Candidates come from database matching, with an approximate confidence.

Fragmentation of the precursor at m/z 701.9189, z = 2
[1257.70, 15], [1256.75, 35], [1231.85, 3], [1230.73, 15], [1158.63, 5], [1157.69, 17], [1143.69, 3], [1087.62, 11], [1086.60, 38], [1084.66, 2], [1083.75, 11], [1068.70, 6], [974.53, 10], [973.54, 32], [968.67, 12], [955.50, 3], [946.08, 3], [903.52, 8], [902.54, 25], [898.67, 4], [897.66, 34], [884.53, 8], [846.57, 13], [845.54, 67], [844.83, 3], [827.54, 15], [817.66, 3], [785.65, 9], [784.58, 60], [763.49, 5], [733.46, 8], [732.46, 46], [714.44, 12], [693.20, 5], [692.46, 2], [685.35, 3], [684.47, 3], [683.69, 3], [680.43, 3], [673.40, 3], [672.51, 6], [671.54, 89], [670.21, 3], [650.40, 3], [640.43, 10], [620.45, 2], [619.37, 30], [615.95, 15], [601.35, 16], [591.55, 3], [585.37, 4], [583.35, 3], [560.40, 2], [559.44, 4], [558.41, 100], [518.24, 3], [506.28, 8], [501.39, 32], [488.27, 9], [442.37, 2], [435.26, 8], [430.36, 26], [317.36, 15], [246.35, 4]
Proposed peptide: TAFDALIIGAIAVK, 99%
Modified residues: none | Theoretical neutral mass: 1401.8232 Da | Mass error: +0.1 ppm | Matched intensity: 93% | Cleavages seen: 12 of 13 | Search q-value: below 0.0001 | Observed mass: 1401.823 Da | Order taken from the database: T1-A2
Fragment annotation: 246.35 is y_2; 317.36 is y_3; 430.36 is y_4; 501.39 is y_5; 558.41 is y_6; 671.54 is y_7; 784.58 is y_8; 897.66 is y_9; 968.67 is y_10; 1083.75 is y_11; 1230.73 is y_12; 615.95 is y_12++; 435.26 is b_4; 506.28 is b_5; 619.37 is b_6; 732.46 is b_7; 845.54 is b_8; 902.54 is b_9; 973.54 is b_10; 1086.60 is b_11; 1157.69 is b_12; 1256.75 is b_13; 488.27 is b_5-H2O; 601.35 is b_6-H2O; 714.44 is b_7-H2O; 827.54 is b_8-H2O; 884.53 is b_9-H2O; 955.50 is b_10-H2O; 1068.70 is b_11-H2O; 559.44 is y_6 M+1; 620.45 is b_6 M+1; 672.51 is y_7 M+1; 733.46 is b_7 M+1; 785.65 is y_8 M+1; 846.57 is b_8 M+1; 898.67 is y_9 M+1; 903.52 is b_9 M+1; 974.53 is b_10 M+1; 1084.66 is y_11 M+1; 1087.62 is b_11 M+1; 1158.63 is b_12 M+1; 1231.85 is y_12 M+1; 1257.70 is b_13 M+1

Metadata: Species listed for the study: Bathymodiolus thermophilus and Bathymodiolus azoricus. Sample details: material: gill tissue. Proteolysis: trypsin. The fragment scans are low resolution (about ±0.5 m/z).